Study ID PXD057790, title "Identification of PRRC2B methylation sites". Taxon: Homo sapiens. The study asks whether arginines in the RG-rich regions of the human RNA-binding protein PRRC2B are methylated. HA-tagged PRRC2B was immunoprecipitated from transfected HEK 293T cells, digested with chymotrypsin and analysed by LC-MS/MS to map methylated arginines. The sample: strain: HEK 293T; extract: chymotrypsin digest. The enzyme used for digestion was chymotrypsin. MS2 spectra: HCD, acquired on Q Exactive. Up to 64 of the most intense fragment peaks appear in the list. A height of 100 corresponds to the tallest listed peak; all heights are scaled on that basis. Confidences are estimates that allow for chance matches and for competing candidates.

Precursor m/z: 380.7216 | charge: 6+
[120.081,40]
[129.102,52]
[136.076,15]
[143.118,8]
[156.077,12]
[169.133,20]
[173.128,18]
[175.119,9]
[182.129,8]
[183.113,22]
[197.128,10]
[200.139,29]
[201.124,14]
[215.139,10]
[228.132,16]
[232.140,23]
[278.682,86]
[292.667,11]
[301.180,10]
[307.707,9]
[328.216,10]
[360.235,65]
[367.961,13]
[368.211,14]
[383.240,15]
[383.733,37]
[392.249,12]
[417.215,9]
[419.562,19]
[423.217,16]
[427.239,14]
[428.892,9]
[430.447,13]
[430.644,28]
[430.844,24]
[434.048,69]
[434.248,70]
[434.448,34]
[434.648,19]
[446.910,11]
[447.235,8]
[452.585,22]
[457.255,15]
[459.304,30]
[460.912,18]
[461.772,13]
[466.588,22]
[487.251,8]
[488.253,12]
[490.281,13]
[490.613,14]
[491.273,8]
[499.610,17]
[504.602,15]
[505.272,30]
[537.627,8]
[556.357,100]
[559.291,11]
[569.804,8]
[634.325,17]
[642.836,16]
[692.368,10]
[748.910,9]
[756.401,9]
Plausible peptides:
- LEEERRKKEQAVQVPVKGR [90%]
Molecular formula: C97H171N33O30
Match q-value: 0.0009
From protein: Protein PRRC2B (PRRC2B, Q5JSZ5)
Taxon: Homo sapiens
Specificity: one end was not made by the enzyme
Order not shown by the fragments: L1-A11
Explained peaks:
- y1, 175.119
- a2, 215.139
- y2, 232.140
- y5++, 278.682
- y6++, 328.216
- y3, 360.235
- y7-NH3++, 383.733
- y7++, 392.249
- y4, 459.304
- b11+++, 466.588
- b12+++, 499.610
- y5, 556.357
- b12++, 748.910